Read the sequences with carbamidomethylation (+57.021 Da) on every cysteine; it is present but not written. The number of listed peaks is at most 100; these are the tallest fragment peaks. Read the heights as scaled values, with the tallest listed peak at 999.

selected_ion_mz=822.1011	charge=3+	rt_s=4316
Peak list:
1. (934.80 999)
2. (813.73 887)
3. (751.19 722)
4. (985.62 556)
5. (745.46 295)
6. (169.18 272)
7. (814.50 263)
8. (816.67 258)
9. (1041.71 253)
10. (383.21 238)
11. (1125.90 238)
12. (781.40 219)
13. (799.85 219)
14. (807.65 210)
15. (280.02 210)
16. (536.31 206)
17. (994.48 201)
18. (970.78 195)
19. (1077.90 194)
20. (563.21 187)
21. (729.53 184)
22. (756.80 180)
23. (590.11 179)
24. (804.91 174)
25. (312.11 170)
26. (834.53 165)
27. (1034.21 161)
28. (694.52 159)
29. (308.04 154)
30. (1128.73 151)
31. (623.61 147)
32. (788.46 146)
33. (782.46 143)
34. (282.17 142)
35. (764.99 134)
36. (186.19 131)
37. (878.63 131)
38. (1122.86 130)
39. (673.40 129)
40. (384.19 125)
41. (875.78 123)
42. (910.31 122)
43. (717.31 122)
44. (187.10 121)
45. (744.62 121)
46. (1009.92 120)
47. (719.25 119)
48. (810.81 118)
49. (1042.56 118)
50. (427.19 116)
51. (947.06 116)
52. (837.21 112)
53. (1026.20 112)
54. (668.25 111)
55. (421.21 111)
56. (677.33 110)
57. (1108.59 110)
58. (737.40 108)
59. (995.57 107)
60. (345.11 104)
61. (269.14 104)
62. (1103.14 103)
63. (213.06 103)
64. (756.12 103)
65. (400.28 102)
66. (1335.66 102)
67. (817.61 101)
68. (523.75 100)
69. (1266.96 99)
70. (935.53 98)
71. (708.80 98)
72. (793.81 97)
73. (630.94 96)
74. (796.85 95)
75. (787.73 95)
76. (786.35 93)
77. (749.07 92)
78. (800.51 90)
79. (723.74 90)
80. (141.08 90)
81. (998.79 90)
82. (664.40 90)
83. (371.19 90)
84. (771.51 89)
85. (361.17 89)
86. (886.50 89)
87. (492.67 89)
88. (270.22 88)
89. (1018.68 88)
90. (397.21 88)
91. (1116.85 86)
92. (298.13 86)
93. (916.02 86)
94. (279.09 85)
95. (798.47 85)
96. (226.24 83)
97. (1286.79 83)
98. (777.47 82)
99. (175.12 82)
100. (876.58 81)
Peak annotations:
175.12	y1
427.19	y3
1128.73	y10
799.85	y15 2+
934.80	y18 2+
1041.71	y20 2+
1125.90	y22 2+
383.21	b4
751.19	b8
717.31	b15 2+
312.11	y2 or b3
Putative peptide: DVPALTPGDAASLKPGTVLFSDHR, 98%
PTMs: none; Theoretical neutral mass: 2463.2758 Da; Mass error: +2.3 ppm; Matched intensity: 21%; Precursor neutral mass: 2463.281 Da; Residues whose order the peaks leave open: D1-V2, P3-A4, L5-T6, P7-G8, A10-K14, G16-S21, D22-H23

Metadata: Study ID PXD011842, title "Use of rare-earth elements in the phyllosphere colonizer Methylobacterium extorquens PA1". organism=Methylorubrum extorquens PA1. Sample conditions: strain: PA1; material: bacterial cells; setting: in planta (Arabidopsis thaliana phyllosphere). The protein sample was treated with trypsin for digestion. The spectra come from Orbitrap Fusion, and fragmentation was by HCD. MS2 resolution: low (0.5 m/z tolerance).